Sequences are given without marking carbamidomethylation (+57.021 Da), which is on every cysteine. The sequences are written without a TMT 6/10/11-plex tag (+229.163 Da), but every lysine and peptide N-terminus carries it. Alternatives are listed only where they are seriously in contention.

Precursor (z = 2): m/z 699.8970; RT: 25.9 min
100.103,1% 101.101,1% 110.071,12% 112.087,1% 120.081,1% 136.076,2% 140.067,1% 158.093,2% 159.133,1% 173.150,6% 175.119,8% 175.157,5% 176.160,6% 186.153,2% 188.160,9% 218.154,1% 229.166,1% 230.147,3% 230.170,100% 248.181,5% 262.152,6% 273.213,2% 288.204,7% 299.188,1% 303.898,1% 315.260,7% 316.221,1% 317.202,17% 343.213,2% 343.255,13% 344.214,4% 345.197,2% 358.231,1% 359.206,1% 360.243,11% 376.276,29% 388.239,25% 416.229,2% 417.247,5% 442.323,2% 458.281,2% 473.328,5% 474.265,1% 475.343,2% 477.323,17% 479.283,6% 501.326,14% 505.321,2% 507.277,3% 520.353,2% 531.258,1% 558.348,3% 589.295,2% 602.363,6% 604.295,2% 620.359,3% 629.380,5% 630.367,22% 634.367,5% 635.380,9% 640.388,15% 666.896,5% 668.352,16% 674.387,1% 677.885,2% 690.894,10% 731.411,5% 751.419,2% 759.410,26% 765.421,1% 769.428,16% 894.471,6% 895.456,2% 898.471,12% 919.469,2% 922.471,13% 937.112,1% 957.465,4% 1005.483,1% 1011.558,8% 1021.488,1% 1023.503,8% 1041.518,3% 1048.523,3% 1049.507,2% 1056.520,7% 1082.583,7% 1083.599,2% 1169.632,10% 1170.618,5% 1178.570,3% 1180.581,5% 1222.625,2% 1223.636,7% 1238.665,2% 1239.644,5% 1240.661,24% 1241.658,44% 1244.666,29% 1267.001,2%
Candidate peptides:
1. SALEEYTK [almost certain, 99%]
Modifications: only the fixed ones; Theoretical neutral mass: 1397.7808 Da; Precursor neutral mass: 1397.779 Da; Order not shown by the fragments: none
Annotated peaks: 136.076 is imm Y | 230.170 is whole tag | 317.202 is b1 | 360.243 is a2 | 376.276 is y1 | 388.239 is b2 | 473.328 is a3 | 477.323 is y2 | 501.326 is b3 | 630.367 is b4 | 640.388 is y3 | 690.894 is precursor-H2O++ | 731.411 is a5 | 751.419 is y4-H2O | 759.410 is b5 | 769.428 is y4 | 894.471 is a6 | 898.471 is y5 | 922.471 is b6 | 1011.558 is y6 | 1082.583 is y7

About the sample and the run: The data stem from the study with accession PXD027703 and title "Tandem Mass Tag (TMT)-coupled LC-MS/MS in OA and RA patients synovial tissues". Sample origin: Homo sapiens. Sample conditions: run type: fraction series; material: synovial tissue; mixed groups: rheumatoid arthritis pools and osteoarthritis pools; extract: high pH reversed-phase peptide fraction. Enzymatic digestion was performed using trypsin. Instrument = Q Exactive; fragmentation = HCD.